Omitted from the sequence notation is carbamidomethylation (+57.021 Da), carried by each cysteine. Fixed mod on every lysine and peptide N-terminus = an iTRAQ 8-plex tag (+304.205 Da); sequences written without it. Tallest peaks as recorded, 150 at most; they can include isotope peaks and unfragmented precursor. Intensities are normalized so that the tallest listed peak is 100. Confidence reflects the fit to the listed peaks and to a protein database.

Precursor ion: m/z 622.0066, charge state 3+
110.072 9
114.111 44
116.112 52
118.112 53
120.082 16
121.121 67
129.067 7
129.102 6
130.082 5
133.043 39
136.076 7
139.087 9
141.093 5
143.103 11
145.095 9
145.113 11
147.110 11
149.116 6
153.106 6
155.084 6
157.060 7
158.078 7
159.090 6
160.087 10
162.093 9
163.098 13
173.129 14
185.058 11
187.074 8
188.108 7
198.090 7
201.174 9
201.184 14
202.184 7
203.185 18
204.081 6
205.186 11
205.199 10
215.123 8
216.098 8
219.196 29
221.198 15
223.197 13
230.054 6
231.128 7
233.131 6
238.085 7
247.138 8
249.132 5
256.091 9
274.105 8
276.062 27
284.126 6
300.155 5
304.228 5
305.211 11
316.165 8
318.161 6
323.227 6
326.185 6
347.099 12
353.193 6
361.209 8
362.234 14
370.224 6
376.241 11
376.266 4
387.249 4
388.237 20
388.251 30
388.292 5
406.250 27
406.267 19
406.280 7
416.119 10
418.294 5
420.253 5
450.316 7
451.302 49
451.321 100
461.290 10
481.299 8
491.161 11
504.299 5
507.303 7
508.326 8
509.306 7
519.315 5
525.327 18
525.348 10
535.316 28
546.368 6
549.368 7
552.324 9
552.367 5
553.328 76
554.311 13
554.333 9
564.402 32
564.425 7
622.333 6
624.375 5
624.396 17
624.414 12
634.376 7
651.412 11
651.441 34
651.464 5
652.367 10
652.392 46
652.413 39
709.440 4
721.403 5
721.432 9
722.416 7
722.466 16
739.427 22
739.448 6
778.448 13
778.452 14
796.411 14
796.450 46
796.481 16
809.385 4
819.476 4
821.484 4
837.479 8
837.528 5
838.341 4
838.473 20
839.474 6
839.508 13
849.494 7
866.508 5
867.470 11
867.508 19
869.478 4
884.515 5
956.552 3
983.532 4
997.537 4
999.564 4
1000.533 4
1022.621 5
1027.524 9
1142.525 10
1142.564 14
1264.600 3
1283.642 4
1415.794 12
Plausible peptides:
* TFVSGACDASIK (confident)
Molecular formula: C67[13C]14H134N20[15N]2O25S | Calculated mass: 1863.0022 Da | Explained intensity: 43% | Measured neutral mass: 1862.998 Da | Order not shown by the fragments: none
Annotation:
  451.321 y1
  553.328 b2
  121.121 reporter
  118.112 reporter
  116.112 reporter
  796.450 b5
  652.392 b3
  114.111 reporter
  133.043 imm(C(cam))
  651.441 y3
  564.402 y2
  535.316 b2-H2O
  739.427 b4
  406.267 b1
  525.327 a2
  624.396 a3
  722.466 y4
  1142.564 b8
  778.448 b5-H2O
  347.099 int(ACD)
  305.211 tag ion
  867.470 b6
  554.333 b2 isotope
  256.091 int(DAS-H2O)
  721.432 b4-H2O
  1027.524 b7
  274.105 int(DAS)
  216.098 int(SGA)
  634.376 b3-H2O
  849.494 b6-H2O
  819.476 y5-H2O
  997.537 y6

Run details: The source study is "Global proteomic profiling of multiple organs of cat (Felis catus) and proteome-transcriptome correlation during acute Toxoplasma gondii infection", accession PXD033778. Sample: Felis catus. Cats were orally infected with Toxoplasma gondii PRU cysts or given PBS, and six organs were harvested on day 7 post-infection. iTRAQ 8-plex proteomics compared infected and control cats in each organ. Sample conditions: time: 7 days post-infection. Peptides were produced with trypsin as the protease. Mass spectrometer used: TripleTOF 5600.